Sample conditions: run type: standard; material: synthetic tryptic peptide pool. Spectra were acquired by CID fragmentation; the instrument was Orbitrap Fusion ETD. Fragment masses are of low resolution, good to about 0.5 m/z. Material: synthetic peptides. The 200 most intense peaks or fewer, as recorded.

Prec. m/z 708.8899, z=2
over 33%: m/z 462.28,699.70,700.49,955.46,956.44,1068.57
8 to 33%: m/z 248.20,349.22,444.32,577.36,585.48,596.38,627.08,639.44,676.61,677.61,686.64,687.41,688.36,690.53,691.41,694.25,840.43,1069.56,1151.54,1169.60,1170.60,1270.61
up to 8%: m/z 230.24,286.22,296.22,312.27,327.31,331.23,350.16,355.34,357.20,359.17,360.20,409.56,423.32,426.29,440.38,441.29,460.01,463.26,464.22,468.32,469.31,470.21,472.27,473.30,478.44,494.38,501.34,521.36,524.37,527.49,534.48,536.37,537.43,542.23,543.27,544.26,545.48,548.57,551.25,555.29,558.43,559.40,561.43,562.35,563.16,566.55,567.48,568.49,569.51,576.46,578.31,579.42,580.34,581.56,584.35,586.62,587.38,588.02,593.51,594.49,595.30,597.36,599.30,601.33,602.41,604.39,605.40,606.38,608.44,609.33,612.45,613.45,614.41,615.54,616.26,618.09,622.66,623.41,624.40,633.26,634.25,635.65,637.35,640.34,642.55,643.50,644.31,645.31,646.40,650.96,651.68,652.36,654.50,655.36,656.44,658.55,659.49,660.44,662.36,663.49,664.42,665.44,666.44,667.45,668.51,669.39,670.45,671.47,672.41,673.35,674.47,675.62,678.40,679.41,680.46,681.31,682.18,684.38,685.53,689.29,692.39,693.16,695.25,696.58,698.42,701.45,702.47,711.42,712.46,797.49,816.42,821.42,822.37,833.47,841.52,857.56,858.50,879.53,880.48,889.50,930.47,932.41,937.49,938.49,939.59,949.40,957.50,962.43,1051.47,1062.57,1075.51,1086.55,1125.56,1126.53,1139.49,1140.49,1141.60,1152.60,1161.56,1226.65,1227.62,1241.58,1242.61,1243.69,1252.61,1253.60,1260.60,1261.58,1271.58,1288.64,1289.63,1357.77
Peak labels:
* 248.20 = y2
* 349.22 = y3
* 462.28 = y4
* 577.36 = y5
* 821.42 = y7
* 1062.57 = y9
* 1260.60 = y11
* 355.34 = b3
* 468.32 = b4
* 596.38 = b5
* 711.42 = b6
* 840.43 = b7
* 955.46 = b8
* 1068.57 = b9
* 1169.60 = b10
* 585.48 = b10^2
* 1270.61 = b11
* 444.32 = y4-H2O
* 688.36 = y6-H2O
* 932.41 = y8-NH3
* 938.49 = b8-NH3
* 1151.54 = b10-H2O
* 1252.61 = b11-H2O
* 327.31 = a3
* 440.38 = a4
* 699.70 = parent-H2O^2
* 350.16 = y3+i
* 463.26 = y4+i
* 469.31 = b4+i
* 597.36 = b5+i
* 712.46 = b6+i
* 841.52 = b7+i
* 939.59 = b8-NH3+i
* 956.44 = b8+i
* 1069.56 = b9+i
* 1170.60 = b10+i
* 1261.58 = y11+i
* 1271.58 = b11+i
Leading candidate: RVVLQDEDITTK [confident, 99%]
Modifications: none | Formula: C60H105N17O22 | Calculated mass: 1415.7620 Da | Precursor mass error: +2.3 ppm | Intensity explained: 49% | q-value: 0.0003 | Precursor neutral mass: 1415.765 Da | Peptide ends: one end was not made by the enzyme | Order taken from the database: none